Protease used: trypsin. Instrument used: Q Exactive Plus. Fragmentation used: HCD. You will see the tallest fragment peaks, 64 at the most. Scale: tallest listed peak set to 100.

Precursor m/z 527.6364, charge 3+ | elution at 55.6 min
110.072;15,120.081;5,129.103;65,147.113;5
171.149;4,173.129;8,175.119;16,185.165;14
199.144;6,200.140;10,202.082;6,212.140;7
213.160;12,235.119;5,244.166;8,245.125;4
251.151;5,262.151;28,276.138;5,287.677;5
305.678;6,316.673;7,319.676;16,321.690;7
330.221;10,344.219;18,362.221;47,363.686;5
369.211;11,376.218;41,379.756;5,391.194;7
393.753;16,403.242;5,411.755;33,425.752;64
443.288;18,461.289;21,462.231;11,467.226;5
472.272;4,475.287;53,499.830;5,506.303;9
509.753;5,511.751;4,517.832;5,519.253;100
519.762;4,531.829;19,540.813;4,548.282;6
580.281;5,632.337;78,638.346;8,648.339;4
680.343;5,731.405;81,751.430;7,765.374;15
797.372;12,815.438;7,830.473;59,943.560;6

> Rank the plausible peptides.
M[Oxidation]KKPHIVVIGAESR, probability 99%

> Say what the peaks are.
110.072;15 [immonium H],120.081;5 [?],129.103;65 [?],147.113;5 [?]
171.149;4 [internal VV-CO],173.129;8 [?],175.119;16 [y(1)],185.165;14 [internal IV-CO]
199.144;6 [internal VV],200.140;10 [?],202.082;6 [?],212.140;7 [b(2)-CH4SO]
213.160;12 [internal IV],235.119;5 [internal PH],244.166;8 [?],245.125;4 [y(2)-NH3]
251.151;5 [internal HI],262.151;28 [y(2)],276.138;5 [b(2)],287.677;5 [?]
305.678;6 [?],316.673;7 [y(6)++],319.676;16 [b(5)++],321.690;7 [?]
330.221;10 [?],344.219;18 [?],362.221;47 [?],363.686;5 [?]
369.211;11 [?],376.218;41 [b(6)++],379.756;5 [?],391.194;7 [y(3)]
393.753;16 [?],403.242;5 [?],411.755;33 [?],425.752;64 [b(7)++]
443.288;18 [?],461.289;21 [?],462.231;11 [y(4)],467.226;5 [?]
472.272;4 [?],475.287;53 [b(8)++],499.830;5 [?],506.303;9 [prec-CH4SO+++]
509.753;5 [?],511.751;4 [?],517.832;5 [?],519.253;100 [y(5)]
519.762;4 [?],531.829;19 [b(9)++],540.813;4 [y(10)++],548.282;6 [?]
580.281;5 [?],632.337;78 [y(6)],638.346;8 [b(5)],648.339;4 [?]
680.343;5 [?],731.405;81 [y(7)],751.430;7 [b(6)],765.374;15 [?]
797.372;12 [?],815.438;7 [?],830.473;59 [y(8)],943.560;6 [y(9)]